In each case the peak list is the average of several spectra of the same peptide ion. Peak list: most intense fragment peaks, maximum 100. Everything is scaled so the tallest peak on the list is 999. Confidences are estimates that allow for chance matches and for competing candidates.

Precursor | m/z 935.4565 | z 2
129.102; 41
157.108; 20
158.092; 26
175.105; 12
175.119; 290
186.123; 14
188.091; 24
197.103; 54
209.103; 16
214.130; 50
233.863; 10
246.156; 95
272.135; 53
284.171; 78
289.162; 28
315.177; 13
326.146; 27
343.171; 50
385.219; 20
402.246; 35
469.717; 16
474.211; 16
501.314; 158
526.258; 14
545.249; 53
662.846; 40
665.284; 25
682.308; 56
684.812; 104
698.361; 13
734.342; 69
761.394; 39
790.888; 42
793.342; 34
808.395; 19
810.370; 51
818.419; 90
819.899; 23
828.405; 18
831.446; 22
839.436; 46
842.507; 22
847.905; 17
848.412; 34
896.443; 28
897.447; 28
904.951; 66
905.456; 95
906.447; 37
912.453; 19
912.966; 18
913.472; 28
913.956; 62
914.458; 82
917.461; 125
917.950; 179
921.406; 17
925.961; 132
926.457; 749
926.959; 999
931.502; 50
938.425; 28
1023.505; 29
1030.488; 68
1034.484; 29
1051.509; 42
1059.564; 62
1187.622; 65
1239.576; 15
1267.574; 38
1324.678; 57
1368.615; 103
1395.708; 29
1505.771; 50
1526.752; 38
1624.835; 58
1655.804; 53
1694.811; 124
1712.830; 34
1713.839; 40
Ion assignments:
175.119	y(1)+ +R
214.130	b(2)+ +GR
343.171	b(3)+ +E
474.211	b(4)+ +M
545.249	b(5)+ +A
682.308	b(6)+ +H
810.370	b(7)+ +Q
938.425	b(8)+ +Q
469.717	b(8)++
1051.509	b(9)+ +I
526.258	b(9)++
1239.576	b(11)+ +GM
1368.615	b(12)+ +E
684.812	b(12)++
734.342	b(13)++ +V
790.888	b(14)++ +L
157.108	y(1)-H2O+
158.092	y(1)-NH3+
272.135	y(2)-H2O+
385.219	y(3)-H2O+
197.103	b(2)-NH3+
326.146	b(3)-NH3+
665.284	b(6)-NH3+
793.342	b(7)-NH3+
921.406	b(8)-NH3+
1034.484	b(9)-NH3+
315.177	a(3)+
1023.505	a(9)+
926.457	precursor-H2O++
209.103	internal-AH
926.959	precursor-H2O++ M+1
Assignment: GREMAHQQIGMEVLN[+0.9840]R [firm, 99%]
Formula: C76H128N26O25S2 | Calculated mass: 1868.8985 Da | Matched intensity: 55% | Backbone bonds with an ion: 13 of 15 | Source protein: Translation initiation factor IF-3 (infC, P0A707) | Residues: 132-147 | Taxon: Escherichia coli | Order not shown by the fragments: G1-R2, G10-M11

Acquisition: This sample is of Escherichia coli origin. The data were collected using HCD fragmentation.